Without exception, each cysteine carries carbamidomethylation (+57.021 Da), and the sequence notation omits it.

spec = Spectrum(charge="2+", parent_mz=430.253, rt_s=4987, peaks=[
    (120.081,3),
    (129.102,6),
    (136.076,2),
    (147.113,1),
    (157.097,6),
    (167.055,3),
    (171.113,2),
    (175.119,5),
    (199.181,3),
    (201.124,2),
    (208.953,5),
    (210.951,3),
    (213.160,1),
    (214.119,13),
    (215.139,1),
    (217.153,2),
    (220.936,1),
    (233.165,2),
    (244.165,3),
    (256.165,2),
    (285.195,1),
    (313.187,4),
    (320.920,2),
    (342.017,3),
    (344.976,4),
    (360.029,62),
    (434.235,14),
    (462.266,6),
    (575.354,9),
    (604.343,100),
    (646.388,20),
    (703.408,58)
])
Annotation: y(1) 175.119, y(4) 434.235, y(6) 604.343, y(7) 703.408, b(1) 157.097, b(2) 256.165, b(3) 313.187, a(1) 129.102, a(3) 285.195, int(GL) 171.113, int(LT) 215.139
Possible peptides:
1. [Carbamyl]-LVGLTGTR (90%)
Elemental formula: C36H66N12O12
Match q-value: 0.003
Taxon: Homo sapiens

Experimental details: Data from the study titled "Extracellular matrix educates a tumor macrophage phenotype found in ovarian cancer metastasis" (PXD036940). The sample was sourced from Homo sapiens. Recorded for this sample: clinical group: ovarian cancer metastasis; extract: ECM enrichment, urea solubilization, trypsin digest. Protease for the digest: trypsin. Measured on Q Exactive.